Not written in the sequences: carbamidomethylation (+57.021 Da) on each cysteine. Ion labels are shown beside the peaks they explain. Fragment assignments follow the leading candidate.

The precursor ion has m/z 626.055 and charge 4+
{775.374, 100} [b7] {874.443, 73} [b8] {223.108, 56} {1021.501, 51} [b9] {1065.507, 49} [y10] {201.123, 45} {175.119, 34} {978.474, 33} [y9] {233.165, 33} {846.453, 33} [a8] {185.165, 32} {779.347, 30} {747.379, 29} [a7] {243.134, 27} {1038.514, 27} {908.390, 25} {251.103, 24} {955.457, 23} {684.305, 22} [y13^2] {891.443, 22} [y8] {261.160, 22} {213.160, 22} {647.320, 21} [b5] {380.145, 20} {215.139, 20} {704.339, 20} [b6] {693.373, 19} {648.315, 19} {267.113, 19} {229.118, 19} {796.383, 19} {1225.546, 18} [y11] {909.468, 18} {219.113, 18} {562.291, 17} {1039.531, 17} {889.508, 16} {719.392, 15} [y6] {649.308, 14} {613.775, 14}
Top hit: VRFEDGAVFLAACSSGDTDEVKK
Confidence in the match: 0.99
Chemical formula: C107H169N29O38S
Share of listed intensity explained: 43%
Bond coverage: 11 of 22
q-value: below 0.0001
Order taken from the database: V1-D5, G16-D17, T18-K23

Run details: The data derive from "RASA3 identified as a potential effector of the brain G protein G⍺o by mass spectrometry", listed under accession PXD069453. The sample was obtained from Mus musculus. Conditions of this sample: material: whole brain lysate immunoprecipitate; treatment: anti-Gαo IP, GDP; dose: 100 µM nucleotide; extract: gel plug in-gel tryptic digest. Proteins were digested with trypsin. The instrument in this experiment was Q Exactive Plus.